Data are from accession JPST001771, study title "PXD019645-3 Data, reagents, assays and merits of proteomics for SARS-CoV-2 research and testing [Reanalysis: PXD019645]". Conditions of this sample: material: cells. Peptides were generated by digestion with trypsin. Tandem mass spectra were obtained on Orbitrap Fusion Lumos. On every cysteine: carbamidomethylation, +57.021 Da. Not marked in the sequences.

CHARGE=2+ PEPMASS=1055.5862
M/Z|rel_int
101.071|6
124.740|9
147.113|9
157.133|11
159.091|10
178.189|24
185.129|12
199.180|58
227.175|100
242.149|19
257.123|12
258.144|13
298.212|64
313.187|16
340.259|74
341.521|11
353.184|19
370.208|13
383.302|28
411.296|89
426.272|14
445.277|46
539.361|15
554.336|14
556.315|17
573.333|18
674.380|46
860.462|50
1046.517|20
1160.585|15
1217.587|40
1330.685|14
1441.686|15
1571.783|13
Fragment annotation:
147.113,y1 +K
445.277,y4 +GLQ
573.333,y5 +Q
674.380,y6 +T
860.462,y7 +W
1046.517,y9 +GE
1217.587,y11 +GN
1330.685,y12 +L
227.175,b2 +II
340.259,b3 +L
411.296,b4 +A
258.144,y2-NH3
556.315,y5-NH3
199.180,a2
383.302,a4
157.133,internal-LA-CO
185.129,internal-LA
242.149,internal-IQ
257.123,internal-QQ
298.212,internal-ILA
313.187,internal-AIQ
370.208,internal-IQQ
426.272,internal-LAIQ
101.071,imm Q
159.091,imm W
Suggested sequence: IILAIQQLGNGEWTQGLQK
Match confidence: 0.99
Modifications: none; Formula: C95H156N26O28; Monoisotopic mass: 2109.1582 Da; Error: -0.2 ppm; Explained intensity: 86%; Backbone bonds with an ion: 11 of 18; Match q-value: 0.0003; Observed mass: 2109.158 Da